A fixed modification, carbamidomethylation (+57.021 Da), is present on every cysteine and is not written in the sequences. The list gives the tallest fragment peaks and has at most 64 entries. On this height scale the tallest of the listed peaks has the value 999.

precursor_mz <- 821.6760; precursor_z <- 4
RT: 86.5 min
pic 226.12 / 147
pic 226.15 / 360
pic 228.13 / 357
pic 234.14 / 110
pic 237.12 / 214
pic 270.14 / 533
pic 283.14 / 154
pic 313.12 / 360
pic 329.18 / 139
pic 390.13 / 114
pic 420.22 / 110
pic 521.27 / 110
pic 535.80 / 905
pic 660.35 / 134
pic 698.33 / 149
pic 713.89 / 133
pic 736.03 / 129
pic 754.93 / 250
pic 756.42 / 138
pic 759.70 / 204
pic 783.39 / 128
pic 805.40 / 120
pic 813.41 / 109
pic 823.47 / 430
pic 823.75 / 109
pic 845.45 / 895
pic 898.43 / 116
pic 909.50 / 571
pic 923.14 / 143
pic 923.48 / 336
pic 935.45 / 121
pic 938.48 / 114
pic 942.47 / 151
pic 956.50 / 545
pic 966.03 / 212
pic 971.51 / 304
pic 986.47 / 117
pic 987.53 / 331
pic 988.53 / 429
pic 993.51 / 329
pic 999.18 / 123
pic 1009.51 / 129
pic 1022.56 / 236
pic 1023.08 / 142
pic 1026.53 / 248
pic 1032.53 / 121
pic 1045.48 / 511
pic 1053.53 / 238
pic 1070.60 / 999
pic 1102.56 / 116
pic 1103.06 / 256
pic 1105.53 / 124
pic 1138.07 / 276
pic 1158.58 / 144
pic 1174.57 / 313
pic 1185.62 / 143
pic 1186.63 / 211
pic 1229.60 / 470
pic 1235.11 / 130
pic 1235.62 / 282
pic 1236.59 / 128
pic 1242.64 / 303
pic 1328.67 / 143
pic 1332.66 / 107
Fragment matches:
ion	m/z
y2	234.14
b3-H2O	270.14
internal-VQT	329.18
y3	420.22
y4	521.27
y9++	535.80
y13++	713.89
b15-H2O++	783.39
b23+++	813.41
y22+++	823.75
y7	845.45
y26+++	956.50
y27+++	999.18
y9	1070.60
y19++	1102.56
y19++ M+1	1103.06
y20++	1138.07
y10	1185.62
y10 M+1	1186.63
y22++	1235.11
y22++ M+1	1235.62
y11	1242.64
Possible peptides:
1. TSVQTVVVGHAVEFECLALGDPKPQVTWSK isolated at M+1 [0.90]
Formula: C147H232N38O45S
Explained intensity: 41%
Cleavages seen: 13 of 29
Protein: Basement membrane-specific heparan sulfate proteoglycan core protein (HSPG2, P98160)
Location: 3495-3524
Protein's organism: Homo sapiens
Measured neutral mass: 3282.675 Da (M+1 peak)
Residues the ladder does not order: T1-V3, T5-V8, G9-H10, V12-L17, A18-L19, P22-K23, P24-V26, S29-K30

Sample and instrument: The analysed material came from Homo sapiens. Recorded for this sample: material: lung tissue; clinical group: lung adenocarcinoma tumor; method: nanoLC-MS/MS, Q Exactive Plus, data-dependent, label-free. Digestion protease: trypsin. Fragmentation technique: HCD.